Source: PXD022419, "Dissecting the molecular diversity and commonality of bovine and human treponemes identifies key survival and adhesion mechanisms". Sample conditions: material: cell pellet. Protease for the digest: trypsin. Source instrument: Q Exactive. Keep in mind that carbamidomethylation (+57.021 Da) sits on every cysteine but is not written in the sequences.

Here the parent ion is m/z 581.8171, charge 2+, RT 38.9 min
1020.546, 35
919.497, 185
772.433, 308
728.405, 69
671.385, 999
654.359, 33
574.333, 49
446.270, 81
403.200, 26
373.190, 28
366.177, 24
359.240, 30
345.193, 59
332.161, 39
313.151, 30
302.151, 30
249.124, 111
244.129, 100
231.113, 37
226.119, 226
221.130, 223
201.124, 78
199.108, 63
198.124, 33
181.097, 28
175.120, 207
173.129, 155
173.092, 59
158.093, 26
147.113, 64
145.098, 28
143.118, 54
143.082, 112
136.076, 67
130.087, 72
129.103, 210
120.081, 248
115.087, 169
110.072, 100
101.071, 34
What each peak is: 175.12 y1 +R; 359.24 y3 +AL; 446.27 y4 +S; 574.33 y5 +Q; 671.39 y6 +P; 772.43 y7 +T; 919.50 y8 +F; 1020.55 y9 +T; 143.08 b2 +AA; 244.13 b3 +T; 158.09 y1-NH3; 654.36 y6-NH3; 226.12 b3-H2O; 373.19 b4-H2O; 115.09 a2; 145.10 internal AT-CO; 173.09 internal AT; 181.10 internal TP-H2O; 199.11 internal TP; 221.13 internal TF-CO; 231.11 internal TF-H2O; 249.12 internal TF; 313.15 internal PQS; 101.07 imm. Q; 120.08 imm. F
Ranking:
1. AATFTPQSALR	0.99
Precursor error: +4.7 ppm; Share of listed intensity explained: 76%; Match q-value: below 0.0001; Protein match: CoA-acylating methylmalonate-semialdehyde dehydrogenase (iolA, A0A0B7GY41); Precursor neutral mass: 1161.620 Da